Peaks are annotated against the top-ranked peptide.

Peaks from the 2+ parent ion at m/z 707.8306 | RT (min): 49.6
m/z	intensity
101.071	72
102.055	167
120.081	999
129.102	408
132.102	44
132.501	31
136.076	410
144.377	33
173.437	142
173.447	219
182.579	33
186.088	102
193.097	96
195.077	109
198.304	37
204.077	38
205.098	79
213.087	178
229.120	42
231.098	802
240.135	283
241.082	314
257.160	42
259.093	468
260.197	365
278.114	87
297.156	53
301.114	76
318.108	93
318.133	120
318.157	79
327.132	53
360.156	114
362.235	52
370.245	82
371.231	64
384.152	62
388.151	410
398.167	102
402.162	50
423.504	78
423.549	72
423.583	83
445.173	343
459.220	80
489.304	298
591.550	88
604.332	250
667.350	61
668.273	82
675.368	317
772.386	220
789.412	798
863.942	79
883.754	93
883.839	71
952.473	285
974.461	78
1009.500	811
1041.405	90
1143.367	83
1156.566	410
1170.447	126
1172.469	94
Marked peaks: [(132.10, "y1"), (260.20, "y2"), (489.30, "y4"), (604.33, "y5"), (675.37, "y6"), (789.41, "y7"), (952.47, "y8"), (1009.50, "y9"), (1156.57, "y10"), (259.09, "b2"), (370.25, "y3-H2O"), (371.23, "y3-NH3"), (772.39, "y7-NH3"), (241.08, "b2-H2O"), (388.15, "b3-H2O"), (445.17, "b4-H2O"), (102.06, "a1"), (231.10, "a2"), (186.09, "NA internal"), (205.10, "FG internal"), (257.16, "QK internal"), (278.11, "YN internal"), (301.11, "NAD internal"), (402.16, "NADT internal"), (101.07, "immonium Q"), (120.08, "immonium F"), (136.08, "immonium Y")]
Best hit: EEFGYNADTQKL 0.99
Chemical formula: C62H91N15O23 | Monoisotopic mass: 1413.6412 Da | Explained intensity: 70% | Backbone bonds with an ion: 9 of 11 | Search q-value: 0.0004 | Source protein: Arfaptin-1 (ARFIP1, P53367) | Protein positions: 212-223 | Order not fixed by the main ion series: T9-Q10

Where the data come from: Organism(s): Homo sapiens. The peptides were measured without protease digestion. The mass spectrometer used for acquisition was Orbitrap Fusion.